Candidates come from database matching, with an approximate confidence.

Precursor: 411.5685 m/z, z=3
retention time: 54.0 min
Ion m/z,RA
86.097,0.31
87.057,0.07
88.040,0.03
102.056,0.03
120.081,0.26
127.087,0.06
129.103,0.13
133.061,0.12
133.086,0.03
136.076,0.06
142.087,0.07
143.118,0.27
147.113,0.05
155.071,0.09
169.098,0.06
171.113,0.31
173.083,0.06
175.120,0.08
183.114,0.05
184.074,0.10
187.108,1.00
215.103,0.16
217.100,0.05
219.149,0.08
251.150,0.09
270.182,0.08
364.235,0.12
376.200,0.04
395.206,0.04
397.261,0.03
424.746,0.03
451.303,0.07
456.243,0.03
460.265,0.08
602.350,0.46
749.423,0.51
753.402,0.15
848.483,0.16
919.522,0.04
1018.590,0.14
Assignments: 88.040: a1, 102.056: imm E, 120.081: imm F, 129.103: y1-H2O, 143.118: int(VA-CO), 147.113: y1, 171.113: int(VA), 187.108: a2, 215.103: b2, 270.182: int(VVA), 424.746: y7 2+, 456.243: int(PKTE), 460.265: y8 2+, 602.350: y5, 749.423: y6, 848.483: y7, 919.522: y8, 1018.590: y9
Peptide call: DVVAVFPKTEK 99%
Modified residues: none | Molecular formula: C57H93N13O17 | Calculated monoisotopic mass: 1231.6812 Da | Intensity explained: 67% | Backbone bonds with an ion: 6 of 10 | From protein: Ribonuclease P protein subunit p30 (RPP30, P78346) | Order taken from the database: D1-V2, P7-E10

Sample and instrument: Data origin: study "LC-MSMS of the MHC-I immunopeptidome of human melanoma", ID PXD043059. Sample: Homo sapiens. Sample conditions: extract: MHC class I immunoprecipitated peptides. These peptides were analyzed without prior protease digestion. Instrument of acquisition: orbitrap.